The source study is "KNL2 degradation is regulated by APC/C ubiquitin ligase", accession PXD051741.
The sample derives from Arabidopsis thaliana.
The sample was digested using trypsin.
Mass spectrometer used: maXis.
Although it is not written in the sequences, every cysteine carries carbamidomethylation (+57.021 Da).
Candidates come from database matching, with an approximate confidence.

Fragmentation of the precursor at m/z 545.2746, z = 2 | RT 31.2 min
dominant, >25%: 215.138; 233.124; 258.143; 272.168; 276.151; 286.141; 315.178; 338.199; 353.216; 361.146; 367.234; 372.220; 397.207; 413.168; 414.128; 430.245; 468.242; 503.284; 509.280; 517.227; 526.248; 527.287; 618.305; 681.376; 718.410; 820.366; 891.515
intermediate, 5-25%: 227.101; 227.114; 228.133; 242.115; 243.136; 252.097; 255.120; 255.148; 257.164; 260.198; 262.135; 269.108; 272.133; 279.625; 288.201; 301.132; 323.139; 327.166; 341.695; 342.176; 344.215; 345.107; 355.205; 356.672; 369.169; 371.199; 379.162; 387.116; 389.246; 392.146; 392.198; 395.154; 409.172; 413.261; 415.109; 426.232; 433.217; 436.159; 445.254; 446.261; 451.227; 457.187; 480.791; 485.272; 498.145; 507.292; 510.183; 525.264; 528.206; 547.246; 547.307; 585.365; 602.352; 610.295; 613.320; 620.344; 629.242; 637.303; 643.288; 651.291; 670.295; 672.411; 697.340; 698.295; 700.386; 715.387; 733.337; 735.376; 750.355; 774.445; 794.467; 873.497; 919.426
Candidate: GLVSN[+0.9840]DNLEK
Conf.: 0.99
PTMs: deamidation on N5
Molecular formula: C45H76N12O19
Theoretical neutral mass: 1088.5350 Da
Neutral mass: 1088.535 Da
Residues whose order the peaks leave open: G1-L2, E9-K10
Marked peaks: 258.143 [y2-H2O], 276.151 [y2], 372.220 [y3-NH3], 389.246 [y3], 485.272 [y4-H2O], 503.284 [y4], 618.305 [y5], 733.337 [y6], 820.366 [y7], 919.426 [y8]